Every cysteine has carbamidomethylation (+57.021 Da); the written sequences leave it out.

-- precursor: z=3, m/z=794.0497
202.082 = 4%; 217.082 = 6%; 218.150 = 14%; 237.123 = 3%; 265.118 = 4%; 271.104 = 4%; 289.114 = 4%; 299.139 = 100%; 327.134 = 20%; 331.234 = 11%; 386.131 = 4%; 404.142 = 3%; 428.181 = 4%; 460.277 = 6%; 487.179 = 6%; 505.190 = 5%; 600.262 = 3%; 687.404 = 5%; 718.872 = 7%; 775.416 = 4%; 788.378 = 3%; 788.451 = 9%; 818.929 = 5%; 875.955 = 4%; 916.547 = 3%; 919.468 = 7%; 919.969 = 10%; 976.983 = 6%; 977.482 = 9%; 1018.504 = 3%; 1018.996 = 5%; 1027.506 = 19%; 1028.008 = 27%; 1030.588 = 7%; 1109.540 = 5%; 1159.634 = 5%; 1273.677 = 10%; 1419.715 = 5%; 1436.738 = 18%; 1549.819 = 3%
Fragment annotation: 218.150 (y2 +AK) | 331.234 (y3 +L) | 460.277 (y4 +E) | 687.404 (y6 +NL) | 788.451 (y7 +T) | 916.547 (y8 +K) | 1030.588 (y9 +N) | 1159.634 (y10 +E) | 1273.677 (y11 +N) | 1436.738 (y12 +Y) | 718.872 (y12++) | 1549.819 (y13 +I) | 775.416 (y13++) | 818.929 (y14++ +S) | 875.955 (y15++ +N) | 919.468 (y16++ +S) | 976.983 (y17++ +D) | 1027.506 (y18++ +T) | 327.134 (b2 +YY) | 428.181 (b3 +T) | 1419.715 (y12-NH3) | 1018.504 (y18-H2O++) | 1018.996 (y18-NH3++) | 299.139 (a2) | 788.378 (p-NH3+++) | 202.082 (internal-SN) | 217.082 (internal-TD) | 237.123 (internal-YT-CO) | 265.118 (internal-YT) | 271.104 (internal-SNS-H2O) | 289.114 (internal-SNS) | 404.142 (internal-DSNS) | 919.969 (y16++ iso1) | 977.482 (y17++ iso1) | 1028.008 (y18++ iso1)
Leading candidate: YYTDSNSIYNENKTNLELAK
ID confidence: very strong, 99%
Calculated mass: 2379.1230 Da
Mass error: +1.8 ppm
Protein match: Outer membrane efflux protein (Cthe_1764, A3DGA6)
Residues: 251-270
Species: Acetivibrio thermocellus
Precursor neutral mass: 2379.127 Da
Residues whose order the peaks leave open: N15-L16, A19-K20

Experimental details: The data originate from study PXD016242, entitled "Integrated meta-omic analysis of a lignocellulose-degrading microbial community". Experimental condition: organism: SEM1b microbial consortium (Ruminiclostridium thermocellum, Coprothermobacter proteolyticus, Methanothermobacter thermautotrophicus and others); material: cells from culture; medium: spruce cellulose medium; time: 23 h. Digest: trypsin. Fragment spectra were generated by HCD and measured on Q Exactive.